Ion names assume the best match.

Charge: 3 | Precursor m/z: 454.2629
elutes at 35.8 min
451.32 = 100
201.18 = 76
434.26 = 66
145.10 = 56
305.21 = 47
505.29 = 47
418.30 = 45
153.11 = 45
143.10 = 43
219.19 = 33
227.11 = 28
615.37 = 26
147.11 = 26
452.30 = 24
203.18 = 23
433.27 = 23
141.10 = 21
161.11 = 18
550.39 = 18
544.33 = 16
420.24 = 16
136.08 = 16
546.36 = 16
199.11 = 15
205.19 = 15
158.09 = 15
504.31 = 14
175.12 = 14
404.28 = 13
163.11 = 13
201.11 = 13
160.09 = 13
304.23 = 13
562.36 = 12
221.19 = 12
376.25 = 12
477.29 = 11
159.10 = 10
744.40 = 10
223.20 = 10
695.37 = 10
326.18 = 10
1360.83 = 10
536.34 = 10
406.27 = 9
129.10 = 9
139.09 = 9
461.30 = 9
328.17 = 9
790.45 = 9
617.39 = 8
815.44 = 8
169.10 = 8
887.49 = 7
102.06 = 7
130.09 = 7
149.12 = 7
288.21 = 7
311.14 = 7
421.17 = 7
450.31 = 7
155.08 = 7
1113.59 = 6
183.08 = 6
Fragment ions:
| m/z | ion |
|---|---|
| 175.12 | y1 |
| 288.21 | y2 |
| 544.33 | y4 |
| 615.37 | y5 |
| 744.40 | y6 |
| 815.44 | y7 |
| 418.30 | b1 |
| 546.36 | b2 |
| 617.39 | b3 |
Assignment: [iTRAQ8plex]-LQAEAQQLR
Chance of being right: 90%
Runners-up: none found
Error: -8.0 ppm | Intensity explained: 12% | Backbone bonds with an ion: 7 of 8 | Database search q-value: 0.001 | Neutral mass: 1359.767 Da | Stretches of unproven order: none

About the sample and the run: The sample comes from Homo sapiens. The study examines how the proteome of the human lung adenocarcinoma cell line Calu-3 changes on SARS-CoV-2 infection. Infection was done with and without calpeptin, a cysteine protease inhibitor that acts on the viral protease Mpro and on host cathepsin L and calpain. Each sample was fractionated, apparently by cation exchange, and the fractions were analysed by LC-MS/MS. Sample details: strain: Calu-3; material: cells. The proteins had been digested by trypsin. Spectra were acquired on TripleTOF 5600.